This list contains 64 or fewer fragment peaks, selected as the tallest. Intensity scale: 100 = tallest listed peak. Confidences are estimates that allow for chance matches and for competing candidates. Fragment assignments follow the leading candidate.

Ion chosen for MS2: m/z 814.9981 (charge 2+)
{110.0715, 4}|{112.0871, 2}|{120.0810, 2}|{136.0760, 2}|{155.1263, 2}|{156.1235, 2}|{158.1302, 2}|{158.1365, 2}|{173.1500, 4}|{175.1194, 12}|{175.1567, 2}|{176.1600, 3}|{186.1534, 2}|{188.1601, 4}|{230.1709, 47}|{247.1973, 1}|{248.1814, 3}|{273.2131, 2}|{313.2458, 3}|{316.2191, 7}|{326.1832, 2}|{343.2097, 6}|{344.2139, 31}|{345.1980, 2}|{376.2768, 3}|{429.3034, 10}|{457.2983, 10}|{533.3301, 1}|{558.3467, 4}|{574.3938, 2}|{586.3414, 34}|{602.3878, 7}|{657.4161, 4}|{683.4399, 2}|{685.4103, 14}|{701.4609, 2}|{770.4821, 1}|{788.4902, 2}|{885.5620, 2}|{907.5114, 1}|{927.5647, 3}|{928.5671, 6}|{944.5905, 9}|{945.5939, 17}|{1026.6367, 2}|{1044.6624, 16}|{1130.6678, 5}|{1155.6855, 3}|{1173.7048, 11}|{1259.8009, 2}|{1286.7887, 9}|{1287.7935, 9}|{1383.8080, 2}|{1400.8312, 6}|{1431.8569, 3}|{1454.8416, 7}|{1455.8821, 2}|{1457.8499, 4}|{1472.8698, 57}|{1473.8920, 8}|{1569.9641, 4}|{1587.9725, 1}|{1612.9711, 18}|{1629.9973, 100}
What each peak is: 112.0871 [Imm-R-NH3], 120.0810 [Imm-F], 175.1194 [y1], 230.1709 [whole tag], 316.2191 [a1], 326.1832 [y3-NH3], 343.2097 [y3], 344.2139 [b1], 429.3034 [a2], 457.2983 [b2], 558.3467 [a3], 586.3414 [b3], 602.3878 [internal PFK[+229.1629]], 657.4161 [a4], 683.4399 [y4-NH3], 685.4103 [b4], 701.4609 [internal VPFK[+229.1629]], 770.4821 [internal PFK[+229.1629]PA], 927.5647 [y6-NH3], 944.5905 [y6], 1026.6367 [y7-NH3], 1155.6855 [y8-NH3], 1286.7887 [b7], 1287.7935 [b7 isotope]
Proposed peptides:
#1 [+229.1629]-NIEVPFK[+229.1629]PAR 99%
PTMs: a TMT 6/10/11-plex tag on the N-terminus and a TMT 6/10/11-plex tag on K7 | Elemental formula: C70[13C]8H127N17[15N]2O18 | Error: +0.1 ppm | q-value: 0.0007 | Protein: Cytoplasmic aconitate hydratase (ACO1, P21399) | Location: 73-82 | Protein's organism: Homo sapiens | Observed mass: 1627.982 Da | Residues whose order the peaks leave open: P5-K7, P8-A9

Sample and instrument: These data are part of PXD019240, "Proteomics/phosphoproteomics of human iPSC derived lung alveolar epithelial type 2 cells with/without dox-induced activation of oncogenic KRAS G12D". In terms of species, the sample is from Homo sapiens. Conditions of this sample: strain: iPSC line with NKX2-1 GFP and SFTPC tdTomato reporters; material: iPSC-derived alveolar epithelial type 2 cells; genotype: doxycycline-inducible KRAS G12D in AAVS1; extract: whole proteome; tmt mix: doxycycline vs vehicle. Proteins were digested with trypsin. Instrument of acquisition: Q Exactive HF-X. Note that fragments of known charge are reported as if singly charged.